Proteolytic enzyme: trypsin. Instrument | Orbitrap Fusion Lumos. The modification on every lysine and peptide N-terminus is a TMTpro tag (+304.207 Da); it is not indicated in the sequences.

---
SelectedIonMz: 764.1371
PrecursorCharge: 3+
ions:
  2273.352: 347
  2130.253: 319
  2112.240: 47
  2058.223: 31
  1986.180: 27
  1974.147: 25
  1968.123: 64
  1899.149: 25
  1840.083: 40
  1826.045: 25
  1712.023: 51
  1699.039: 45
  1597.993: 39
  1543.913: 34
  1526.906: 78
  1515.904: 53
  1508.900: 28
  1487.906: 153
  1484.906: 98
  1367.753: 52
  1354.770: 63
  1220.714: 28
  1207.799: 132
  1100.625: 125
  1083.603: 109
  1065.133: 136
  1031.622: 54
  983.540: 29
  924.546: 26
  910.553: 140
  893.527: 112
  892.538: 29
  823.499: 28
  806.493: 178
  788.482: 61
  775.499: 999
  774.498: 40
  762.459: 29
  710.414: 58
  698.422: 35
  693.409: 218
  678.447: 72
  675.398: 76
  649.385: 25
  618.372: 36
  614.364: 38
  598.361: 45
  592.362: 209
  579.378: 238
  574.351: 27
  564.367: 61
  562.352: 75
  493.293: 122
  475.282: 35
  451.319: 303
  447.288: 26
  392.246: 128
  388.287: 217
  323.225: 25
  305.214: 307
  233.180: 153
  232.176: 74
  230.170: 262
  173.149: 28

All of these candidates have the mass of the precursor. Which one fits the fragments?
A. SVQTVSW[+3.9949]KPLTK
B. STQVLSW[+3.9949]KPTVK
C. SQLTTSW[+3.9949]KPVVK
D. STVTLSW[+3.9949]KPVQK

(D)
Tally of matched b and y ions: 4 for A, 5 for B, 4 for C and 19 for D.

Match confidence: 90%
Peaks accounted for: [(451.32, "y1"), (579.38, "y2"), (678.45, "y3"), (775.50, "y4"), (1207.80, "y5"), (1484.91, "y7"), (1597.99, "y8"), (1699.04, "y9"), (1899.15, "y11"), (392.25, "b1"), (493.29, "b2"), (592.36, "b3"), (693.41, "b4"), (806.49, "b5"), (893.53, "b6"), (1083.60, "b7"), (1515.90, "b8"), (1712.02, "b10"), (1840.08, "b11"), (562.35, "y2-NH3"), (475.28, "b2-H2O"), (574.35, "b3-H2O"), (675.40, "b4-H2O"), (788.48, "b5-H2O"), (564.37, "a3"), (1487.91, "a8"), (710.41, "internal SW[+3.9949]K"), (823.50, "internal LSW[+3.9949]K"), (305.21, "tag ion")]